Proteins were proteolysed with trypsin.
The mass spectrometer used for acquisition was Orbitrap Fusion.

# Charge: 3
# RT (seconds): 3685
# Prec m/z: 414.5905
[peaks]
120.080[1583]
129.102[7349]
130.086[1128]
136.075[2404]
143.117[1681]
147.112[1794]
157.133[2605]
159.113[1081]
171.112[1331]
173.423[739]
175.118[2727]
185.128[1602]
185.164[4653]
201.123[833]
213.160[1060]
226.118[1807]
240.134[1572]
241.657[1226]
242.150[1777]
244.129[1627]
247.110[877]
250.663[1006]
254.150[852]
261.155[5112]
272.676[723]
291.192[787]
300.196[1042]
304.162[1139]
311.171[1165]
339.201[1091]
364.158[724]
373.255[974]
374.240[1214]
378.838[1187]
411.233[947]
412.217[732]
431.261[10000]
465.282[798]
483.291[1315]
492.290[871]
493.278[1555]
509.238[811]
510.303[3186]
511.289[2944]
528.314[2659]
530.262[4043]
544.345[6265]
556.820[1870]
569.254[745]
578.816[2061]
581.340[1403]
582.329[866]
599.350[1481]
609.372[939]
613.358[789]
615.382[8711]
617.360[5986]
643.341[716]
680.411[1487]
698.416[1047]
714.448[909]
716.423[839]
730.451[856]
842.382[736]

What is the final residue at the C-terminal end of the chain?
Lysine (K).

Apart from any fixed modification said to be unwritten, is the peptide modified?
None to report.

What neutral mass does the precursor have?
Taking the proton mass 1.00728 off the m/z and then multiplying by 3 gives 1240.750 Da.

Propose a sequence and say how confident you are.
QKATVVALGLNK
Confidence in the match: high, 99%

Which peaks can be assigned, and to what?
y4 (431.261), y6 (615.382), y1-H2O (129.102), y5 (544.345), y2 (261.155), b5-H2O (510.303), b5-NH3 (511.289), b5 (528.314), internal AL-CO (157.133), y1 (147.112), internal ALG (242.150), internal VA-CO (143.117), y2-NH3 (244.129), internal AL (185.128), b2-H2O++ (120.080), b2-NH3 (240.134), b7-H2O (680.411), internal VA (171.112), y3 (374.240), b3-NH3 (311.171), y1-NH3 (130.086), b7 (698.416), b4-H2O (411.233), b6-H2O (609.372), y7 (714.448), internal TV (201.123), b4-NH3 (412.217), y5++ (272.676)

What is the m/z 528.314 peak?
Assignment for m/z 528.314: b5, i.e. the first 5 residues (QKATV), charge 1+.